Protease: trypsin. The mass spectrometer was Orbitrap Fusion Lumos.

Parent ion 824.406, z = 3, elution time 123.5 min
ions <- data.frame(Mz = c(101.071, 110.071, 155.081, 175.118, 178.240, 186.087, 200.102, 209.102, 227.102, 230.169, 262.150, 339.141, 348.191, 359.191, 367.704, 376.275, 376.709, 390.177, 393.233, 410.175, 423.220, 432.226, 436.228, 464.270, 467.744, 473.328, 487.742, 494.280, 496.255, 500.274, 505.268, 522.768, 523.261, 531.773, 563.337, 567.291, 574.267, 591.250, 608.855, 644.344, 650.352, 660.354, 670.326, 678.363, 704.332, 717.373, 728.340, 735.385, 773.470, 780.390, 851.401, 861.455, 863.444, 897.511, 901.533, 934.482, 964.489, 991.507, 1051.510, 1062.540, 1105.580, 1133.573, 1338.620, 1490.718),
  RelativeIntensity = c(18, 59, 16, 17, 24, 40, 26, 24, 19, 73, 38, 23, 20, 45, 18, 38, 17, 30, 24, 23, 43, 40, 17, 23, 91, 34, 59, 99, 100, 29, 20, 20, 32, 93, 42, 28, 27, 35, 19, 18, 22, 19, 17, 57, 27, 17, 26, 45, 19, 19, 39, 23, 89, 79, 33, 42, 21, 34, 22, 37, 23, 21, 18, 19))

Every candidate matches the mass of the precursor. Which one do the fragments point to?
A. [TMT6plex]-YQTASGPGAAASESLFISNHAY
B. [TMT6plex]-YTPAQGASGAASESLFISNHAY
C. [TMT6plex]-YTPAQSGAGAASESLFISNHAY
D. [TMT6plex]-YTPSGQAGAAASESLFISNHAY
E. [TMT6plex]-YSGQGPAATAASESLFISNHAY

D = [TMT6plex]-YTPSGQAGAAASESLFISNHAY.

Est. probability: 99%
Matched peaks: y_3 at 390.177 | y_5 at 591.250 | y_6 at 704.332 | y_7 at 851.401 | y_8 at 964.489 | y_9 at 1051.510 | y_12 at 1338.620 | b_1 at 393.233 | b_2 at 494.280 | b_4 at 678.363 | b_5 at 735.385 | b_6 at 863.444 | b_7 at 934.482 | b_8 at 991.507 | b_9 at 1062.540 | b_10 at 1133.573 | b_4-H2O at 660.354 | b_5-H2O at 717.373 | a_3 at 563.337 | a_10 at 1105.580 | internal-AGA at 200.102 | internal-SNH at 339.141 | internal-SLF at 348.191 | internal-SNHA at 410.175 | imm Q at 101.071 | imm H at 110.071 | intact tag at 230.169